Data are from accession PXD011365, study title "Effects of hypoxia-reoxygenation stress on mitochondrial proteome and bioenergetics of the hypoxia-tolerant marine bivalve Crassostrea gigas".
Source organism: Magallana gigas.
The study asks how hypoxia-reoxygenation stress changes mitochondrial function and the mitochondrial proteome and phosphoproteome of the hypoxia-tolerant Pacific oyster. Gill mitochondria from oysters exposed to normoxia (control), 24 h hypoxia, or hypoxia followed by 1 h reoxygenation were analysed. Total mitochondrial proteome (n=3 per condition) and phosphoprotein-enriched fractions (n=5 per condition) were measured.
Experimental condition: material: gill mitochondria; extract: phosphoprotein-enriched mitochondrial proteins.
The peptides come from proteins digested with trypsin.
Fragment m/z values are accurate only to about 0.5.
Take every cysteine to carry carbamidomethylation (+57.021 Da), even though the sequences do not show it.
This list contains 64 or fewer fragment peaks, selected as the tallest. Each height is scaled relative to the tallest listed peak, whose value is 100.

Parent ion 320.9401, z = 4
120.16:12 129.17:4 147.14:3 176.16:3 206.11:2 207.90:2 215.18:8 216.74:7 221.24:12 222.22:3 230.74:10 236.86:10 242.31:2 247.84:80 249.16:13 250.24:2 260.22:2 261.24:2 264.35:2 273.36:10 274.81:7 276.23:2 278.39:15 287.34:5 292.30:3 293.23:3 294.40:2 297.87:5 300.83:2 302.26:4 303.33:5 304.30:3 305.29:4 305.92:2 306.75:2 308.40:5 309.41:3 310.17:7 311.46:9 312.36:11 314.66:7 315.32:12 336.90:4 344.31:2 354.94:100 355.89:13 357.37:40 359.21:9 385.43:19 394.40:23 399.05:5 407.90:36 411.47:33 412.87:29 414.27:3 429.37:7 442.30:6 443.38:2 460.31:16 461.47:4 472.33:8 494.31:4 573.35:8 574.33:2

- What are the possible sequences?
  KMVTIVDPHLK
Confidence in the match: very high
Next best: none found

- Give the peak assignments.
  - y6++, 354.94
- y4++, 247.84
- y7++, 411.47
- b7++, 394.40
- b4+, 460.31
- b5-H2O++, 278.39
- b4++, 230.74
- b3+, 359.21
- b5+, 573.35
- b4+ isotope, 461.47
- y4+, 494.31
- y1+, 147.14
- b5+ isotope, 574.33

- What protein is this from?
  Neutral alpha-glucosidase AB (CGI_10028648, K1RB91), residues 453 to 463 (shared; other genes: 1).